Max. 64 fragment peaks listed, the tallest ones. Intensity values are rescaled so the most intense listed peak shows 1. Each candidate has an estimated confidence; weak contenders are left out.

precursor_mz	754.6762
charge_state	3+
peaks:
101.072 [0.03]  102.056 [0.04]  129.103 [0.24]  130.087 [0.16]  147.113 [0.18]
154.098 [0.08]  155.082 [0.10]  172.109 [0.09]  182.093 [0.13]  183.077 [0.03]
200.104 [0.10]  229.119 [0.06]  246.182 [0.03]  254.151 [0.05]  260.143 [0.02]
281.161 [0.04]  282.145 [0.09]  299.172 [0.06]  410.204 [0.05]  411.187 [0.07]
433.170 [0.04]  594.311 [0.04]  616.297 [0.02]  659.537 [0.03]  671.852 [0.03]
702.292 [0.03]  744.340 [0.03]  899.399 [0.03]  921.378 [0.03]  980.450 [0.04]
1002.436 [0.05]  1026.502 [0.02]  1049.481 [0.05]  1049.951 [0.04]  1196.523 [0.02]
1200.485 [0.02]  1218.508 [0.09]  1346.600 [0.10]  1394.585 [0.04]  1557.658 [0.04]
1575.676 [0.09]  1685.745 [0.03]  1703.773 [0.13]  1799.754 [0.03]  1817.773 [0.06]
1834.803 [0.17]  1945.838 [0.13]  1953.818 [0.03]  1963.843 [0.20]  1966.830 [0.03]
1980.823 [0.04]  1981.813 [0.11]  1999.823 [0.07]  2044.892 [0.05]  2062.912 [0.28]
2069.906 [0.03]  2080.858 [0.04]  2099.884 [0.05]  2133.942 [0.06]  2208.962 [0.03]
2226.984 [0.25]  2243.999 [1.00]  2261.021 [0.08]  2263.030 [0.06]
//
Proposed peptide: QAVEMKNDKSEEEQSSSSVK with a sodium ion in place of a proton (+21.982 Da); the site is not settled, high, 90%
Protein: Heterogeneous nuclear ribonucleoproteins C1/C2 (HNRNPC, P07910) | Residues: 224-243 | Protein's organism: Homo sapiens | Precursor neutral mass: 2261.007 Da
Peak assignments:
mz,ion
101.072,a1
102.056,imm E
129.103,y1-H2O
130.087,y1-NH3
147.113,y1
172.109,a2
182.093,b2-H2O
183.077,b2-NH3
200.104,b2
229.119,int. VE
246.182,y2
260.143,int. MK
281.161,b3-H2O
282.145,b3-NH3
299.172,b3
410.204,b4-H2O
411.187,b4-NH3
594.311,y6
899.399,b8-NH3
1002.436,y9
1026.502,b9-H2O
1049.951,b19-NH3++
1200.485,y11-H2O
1218.508,y11
1346.600,y12
1394.585,b12-NH3
1557.658,y14-H2O
1575.676,y14
1685.745,y15-H2O
1703.773,y15
1817.773,y16-NH3
1834.803,y16
1945.838,y17-H2O
1963.843,y17
1999.823,b18-NH3
2044.892,y18-H2O
2062.912,y18
2133.942,y19

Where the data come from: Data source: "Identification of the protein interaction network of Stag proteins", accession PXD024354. The sample originates from Homo sapiens. Experimental condition: strain: HCT116 RAD21-mAID-mClover OsTIR1; material: chromatin-bound protein immunoprecipitate. Proteolytic enzyme: trypsin. Instrument used: Q Exactive. These are deconvoluted peaks, so an ion of higher charge, the precursor included, can appear at its 1+ m/z.